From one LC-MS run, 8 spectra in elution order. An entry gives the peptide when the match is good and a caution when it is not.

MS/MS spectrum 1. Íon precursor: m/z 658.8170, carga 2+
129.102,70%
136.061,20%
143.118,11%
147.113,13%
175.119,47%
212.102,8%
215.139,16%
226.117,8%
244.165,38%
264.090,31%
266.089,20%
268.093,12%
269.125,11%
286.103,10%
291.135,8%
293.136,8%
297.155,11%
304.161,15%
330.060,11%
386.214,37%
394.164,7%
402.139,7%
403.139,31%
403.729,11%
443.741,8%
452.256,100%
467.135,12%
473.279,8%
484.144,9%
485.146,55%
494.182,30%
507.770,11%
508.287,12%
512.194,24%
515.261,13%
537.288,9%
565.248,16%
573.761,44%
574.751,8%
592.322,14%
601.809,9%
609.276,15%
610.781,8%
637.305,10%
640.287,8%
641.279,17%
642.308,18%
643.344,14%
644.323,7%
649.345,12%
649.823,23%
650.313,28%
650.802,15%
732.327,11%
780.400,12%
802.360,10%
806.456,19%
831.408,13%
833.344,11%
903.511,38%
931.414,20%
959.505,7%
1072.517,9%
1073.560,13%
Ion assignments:
175.119,y1
386.214,y4
515.261,y5
573.761,y11(2+)
609.276,y12(2+)
931.414,b9
833.344,y8-NH3
565.248,y11-NH3(2+)
143.118,a2
212.102,int(GPG)
297.155,int(PAQ)
Putative peptide: VAPAQPSEEGPGR with a sodium ion in place of a proton (+21.982 Da) (unlocalised)
Match confidence: 0.40
Other possibilities: n/a
Observed mass: 1315.619 Da

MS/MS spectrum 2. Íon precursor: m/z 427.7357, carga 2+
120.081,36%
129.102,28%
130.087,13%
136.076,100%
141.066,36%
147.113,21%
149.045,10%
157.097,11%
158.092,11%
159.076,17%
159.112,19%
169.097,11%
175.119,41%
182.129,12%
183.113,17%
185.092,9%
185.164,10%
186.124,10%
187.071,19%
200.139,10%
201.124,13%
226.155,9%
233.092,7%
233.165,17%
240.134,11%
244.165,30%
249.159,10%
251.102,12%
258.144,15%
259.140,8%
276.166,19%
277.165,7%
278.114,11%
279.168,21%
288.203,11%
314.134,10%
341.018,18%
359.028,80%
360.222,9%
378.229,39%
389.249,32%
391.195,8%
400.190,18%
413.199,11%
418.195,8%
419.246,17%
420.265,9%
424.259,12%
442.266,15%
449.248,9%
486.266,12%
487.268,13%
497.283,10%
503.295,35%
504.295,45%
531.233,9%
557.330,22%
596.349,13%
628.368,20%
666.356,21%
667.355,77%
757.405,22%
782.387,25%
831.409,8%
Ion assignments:
147.113,y1
244.165,y2
442.266,y4
757.405,y7
185.092,b2
314.134,b3
413.199,b4
129.102,y1-H2O
130.087,y1-NH3
226.155,y2-H2O
424.259,y4-H2O
157.097,a2
Putative peptide: PSEVPTPK
Match confidence: 0.80
Other possibilities: n/a
Observed mass: 853.457 Da

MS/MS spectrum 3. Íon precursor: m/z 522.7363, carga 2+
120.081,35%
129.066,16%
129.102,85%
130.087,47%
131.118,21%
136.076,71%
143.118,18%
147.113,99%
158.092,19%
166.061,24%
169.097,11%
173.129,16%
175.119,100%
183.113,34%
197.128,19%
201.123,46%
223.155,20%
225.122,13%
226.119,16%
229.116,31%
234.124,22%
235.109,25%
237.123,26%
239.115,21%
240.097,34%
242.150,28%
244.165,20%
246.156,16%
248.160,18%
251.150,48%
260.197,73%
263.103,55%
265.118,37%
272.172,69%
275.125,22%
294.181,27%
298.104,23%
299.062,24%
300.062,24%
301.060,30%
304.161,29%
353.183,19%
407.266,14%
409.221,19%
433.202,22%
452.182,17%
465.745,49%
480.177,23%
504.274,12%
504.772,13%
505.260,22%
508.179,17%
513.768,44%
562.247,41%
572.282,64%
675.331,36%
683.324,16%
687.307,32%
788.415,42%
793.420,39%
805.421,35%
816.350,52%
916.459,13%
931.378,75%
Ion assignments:
175.119,y1
246.156,y2
409.221,y3
572.282,y4
687.307,y5
816.350,y6
931.378,y7
229.116,b2
158.092,y1-NH3
201.123,a2
136.076,immonium Y
Putative peptide: IDEDYYAR
Match confidence: 0.99
Other possibilities: n/a
Modified residues: none; Observed mass: 1043.458 Da; Residues the ladder does not order: none

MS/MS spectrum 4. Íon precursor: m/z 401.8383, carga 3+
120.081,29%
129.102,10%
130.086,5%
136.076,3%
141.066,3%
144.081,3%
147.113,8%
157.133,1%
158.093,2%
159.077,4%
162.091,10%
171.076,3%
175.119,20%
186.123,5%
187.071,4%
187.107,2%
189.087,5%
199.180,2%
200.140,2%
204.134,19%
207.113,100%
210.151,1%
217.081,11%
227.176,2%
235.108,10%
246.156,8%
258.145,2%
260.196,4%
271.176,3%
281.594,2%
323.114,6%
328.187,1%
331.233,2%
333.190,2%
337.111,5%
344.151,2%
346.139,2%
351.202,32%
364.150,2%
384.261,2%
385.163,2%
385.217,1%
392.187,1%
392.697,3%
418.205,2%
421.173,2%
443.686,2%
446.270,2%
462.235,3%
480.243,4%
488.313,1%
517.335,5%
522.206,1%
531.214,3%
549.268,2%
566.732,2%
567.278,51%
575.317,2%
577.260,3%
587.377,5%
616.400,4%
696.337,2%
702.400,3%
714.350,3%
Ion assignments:
175.119,y1
246.156,y2
418.205,y4
385.163,y7(2+)
531.214,y9(2+)
566.732,y10(2+)
158.093,y1-NH3
522.206,y9-H2O(2+)
136.076,immonium Y
Putative peptide: AAYEAELGDAR, carrying a calcium ion in place of two protons (+37.947 Da) at an undetermined site
Match confidence: 0.40
Other possibilities: n/a
Observed mass: 1202.493 Da

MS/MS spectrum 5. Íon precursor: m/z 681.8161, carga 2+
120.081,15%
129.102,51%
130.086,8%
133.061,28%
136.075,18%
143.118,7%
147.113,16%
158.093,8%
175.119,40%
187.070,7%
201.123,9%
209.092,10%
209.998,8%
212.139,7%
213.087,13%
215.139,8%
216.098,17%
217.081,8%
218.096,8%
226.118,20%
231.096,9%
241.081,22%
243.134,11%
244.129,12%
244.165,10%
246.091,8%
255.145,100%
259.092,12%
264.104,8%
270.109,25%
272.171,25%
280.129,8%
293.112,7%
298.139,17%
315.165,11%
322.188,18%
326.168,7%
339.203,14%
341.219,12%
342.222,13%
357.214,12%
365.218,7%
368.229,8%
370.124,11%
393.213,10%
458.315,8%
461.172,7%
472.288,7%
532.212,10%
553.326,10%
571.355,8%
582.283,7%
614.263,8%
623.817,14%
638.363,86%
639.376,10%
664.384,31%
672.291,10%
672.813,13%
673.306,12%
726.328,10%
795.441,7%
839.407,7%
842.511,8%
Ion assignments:
133.061,y1
264.104,y2
259.092,b2
315.165,b5(2+)
246.091,y2-H2O
241.081,b2-H2O
370.124,b3-H2O
726.328,b6-H2O
839.407,b7-H2O
231.096,a2
672.813,parent-H2O(2+)
673.306,parent-NH3(2+)
Putative peptide: EEELKDIQNMN
Match confidence: 0.65
Other possibilities: n/a
Observed mass: 1361.618 Da

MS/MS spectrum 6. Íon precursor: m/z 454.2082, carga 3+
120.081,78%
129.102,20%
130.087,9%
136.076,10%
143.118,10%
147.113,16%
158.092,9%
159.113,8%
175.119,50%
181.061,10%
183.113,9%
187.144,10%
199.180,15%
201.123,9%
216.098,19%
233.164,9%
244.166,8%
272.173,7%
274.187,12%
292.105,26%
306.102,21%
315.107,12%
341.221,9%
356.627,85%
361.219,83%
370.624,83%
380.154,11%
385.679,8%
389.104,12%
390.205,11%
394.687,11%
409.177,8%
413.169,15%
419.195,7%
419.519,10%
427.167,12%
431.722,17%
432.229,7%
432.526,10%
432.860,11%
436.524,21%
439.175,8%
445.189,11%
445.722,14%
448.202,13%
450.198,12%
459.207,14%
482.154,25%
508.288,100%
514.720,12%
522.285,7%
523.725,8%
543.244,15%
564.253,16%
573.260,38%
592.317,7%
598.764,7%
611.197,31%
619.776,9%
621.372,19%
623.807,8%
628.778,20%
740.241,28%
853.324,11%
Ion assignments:
175.119,y1
274.187,y2
361.219,y3
508.288,y4
621.372,y5
394.687,y6(2+)
459.207,y7(2+)
523.725,y8(2+)
216.098,b2
740.241,b6
853.324,b7
158.092,y1-NH3
385.679,y6-H2O(2+)
450.198,y7-H2O(2+)
514.720,y8-H2O(2+)
564.253,y9-H2O(2+)
628.778,y10-NH3(2+)
448.202,parent-H2O(3+)
120.081,immonium F
Putative peptide: SQVEEELFSVR plus a calcium ion in place of two protons (+37.947 Da), site not determined
Match confidence: 0.90
Other possibilities: n/a
Observed mass: 1359.603 Da

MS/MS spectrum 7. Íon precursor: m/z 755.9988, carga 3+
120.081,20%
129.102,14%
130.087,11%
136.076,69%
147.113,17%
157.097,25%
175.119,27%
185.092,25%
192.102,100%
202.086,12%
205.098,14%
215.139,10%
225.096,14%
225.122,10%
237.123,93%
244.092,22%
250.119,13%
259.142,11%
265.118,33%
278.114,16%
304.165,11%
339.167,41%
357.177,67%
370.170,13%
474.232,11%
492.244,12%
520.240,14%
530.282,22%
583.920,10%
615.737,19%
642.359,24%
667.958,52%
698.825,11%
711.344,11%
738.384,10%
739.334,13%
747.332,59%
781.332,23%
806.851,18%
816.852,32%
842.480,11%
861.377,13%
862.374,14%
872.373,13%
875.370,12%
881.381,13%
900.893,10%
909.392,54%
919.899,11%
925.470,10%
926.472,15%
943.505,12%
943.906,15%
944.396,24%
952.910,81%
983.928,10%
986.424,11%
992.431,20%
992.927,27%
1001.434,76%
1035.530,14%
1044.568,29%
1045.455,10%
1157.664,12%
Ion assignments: none
Putative peptide: none found
Observed mass: 2264.975 Da

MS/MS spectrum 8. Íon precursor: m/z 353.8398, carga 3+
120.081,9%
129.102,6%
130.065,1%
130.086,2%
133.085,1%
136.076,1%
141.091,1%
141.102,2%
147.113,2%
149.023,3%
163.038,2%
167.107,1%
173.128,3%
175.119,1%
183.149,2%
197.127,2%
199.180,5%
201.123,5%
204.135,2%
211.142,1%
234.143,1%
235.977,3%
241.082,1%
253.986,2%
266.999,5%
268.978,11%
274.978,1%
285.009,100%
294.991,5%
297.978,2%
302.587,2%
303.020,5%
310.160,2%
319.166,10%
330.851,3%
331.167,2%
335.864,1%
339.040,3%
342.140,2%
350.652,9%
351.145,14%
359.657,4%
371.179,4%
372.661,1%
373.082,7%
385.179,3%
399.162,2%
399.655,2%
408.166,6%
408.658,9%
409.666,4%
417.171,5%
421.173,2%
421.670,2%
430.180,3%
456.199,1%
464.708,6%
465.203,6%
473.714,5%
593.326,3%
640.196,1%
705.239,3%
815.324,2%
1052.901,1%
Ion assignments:
147.113,y1
204.135,y2
359.657,y6(2+)
417.171,y7(2+)
473.714,y8(2+)
129.102,y1-H2O
130.086,y1-NH3
350.652,y6-H2O(2+)
351.145,y6-NH3(2+)
815.324,y7-H2O
408.166,y7-H2O(2+)
408.658,y7-NH3(2+)
464.708,y8-H2O(2+)
465.203,y8-NH3(2+)
199.180,a2
120.081,immonium F
Putative peptide: LIDFLESGK with a calcium ion in place of two protons (+37.947 Da) (unlocalised)
Match confidence: 0.90
Other possibilities: n/a
Observed mass: 1058.498 Da

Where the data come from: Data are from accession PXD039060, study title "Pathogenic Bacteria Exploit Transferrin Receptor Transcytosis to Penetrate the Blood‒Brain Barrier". Origin (species): Homo sapiens. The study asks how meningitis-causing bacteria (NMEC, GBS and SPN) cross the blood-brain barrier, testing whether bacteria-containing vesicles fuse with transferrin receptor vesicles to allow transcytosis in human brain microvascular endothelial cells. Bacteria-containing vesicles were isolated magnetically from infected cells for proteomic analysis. Conditions of this sample: strain: HBMEC (human brain microvascular endothelial cells). Proteolysis was carried out with trypsin. How were the spectra acquired? On Q Exactive HF, using HCD.